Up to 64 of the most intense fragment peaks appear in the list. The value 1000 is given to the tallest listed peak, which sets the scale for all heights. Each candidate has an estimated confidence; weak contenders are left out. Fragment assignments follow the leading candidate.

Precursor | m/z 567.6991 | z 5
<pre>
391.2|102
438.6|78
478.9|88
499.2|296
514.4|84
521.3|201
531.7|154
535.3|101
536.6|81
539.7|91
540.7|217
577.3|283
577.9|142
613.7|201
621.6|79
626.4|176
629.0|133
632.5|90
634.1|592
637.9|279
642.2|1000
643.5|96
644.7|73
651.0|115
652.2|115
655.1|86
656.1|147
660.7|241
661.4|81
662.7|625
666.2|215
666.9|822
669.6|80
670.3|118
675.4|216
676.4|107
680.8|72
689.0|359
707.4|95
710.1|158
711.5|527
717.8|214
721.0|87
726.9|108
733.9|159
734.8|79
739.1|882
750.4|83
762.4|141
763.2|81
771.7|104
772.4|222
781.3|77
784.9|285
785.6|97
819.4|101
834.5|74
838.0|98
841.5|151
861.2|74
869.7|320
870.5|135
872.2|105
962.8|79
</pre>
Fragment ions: 781.3 is y7 | 634.1 is y12²⁺ | 869.7 is y16²⁺ | 739.1 is y20³⁺ | 521.3 is b4 | 711.5 is b12²⁺ | 784.9 is b13²⁺ +F | 841.5 is b14²⁺ +L | 962.8 is b17²⁺ +GVS | 707.4 is b6 or y13²⁺
Assignment: [Carbamidomethyl]-LVNHVSSM[Oxidation]RPNIFLGVSEGSAQYKK (prob. 0.50); alternatively LVNH[Carbamidomethyl]VSSM[Oxidation]RPNIFLGVSEGSAQYKK (prob. 0.15)

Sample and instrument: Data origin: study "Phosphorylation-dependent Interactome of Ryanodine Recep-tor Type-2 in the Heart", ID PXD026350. Species of origin: Mus musculus. Sample conditions: material: heart ventricle lysate. Proteolysis: trypsin. Spectra from LTQ Orbitrap Discovery, fragmentation method CID. Fragment masses are of low resolution, good to about 0.5 m/z.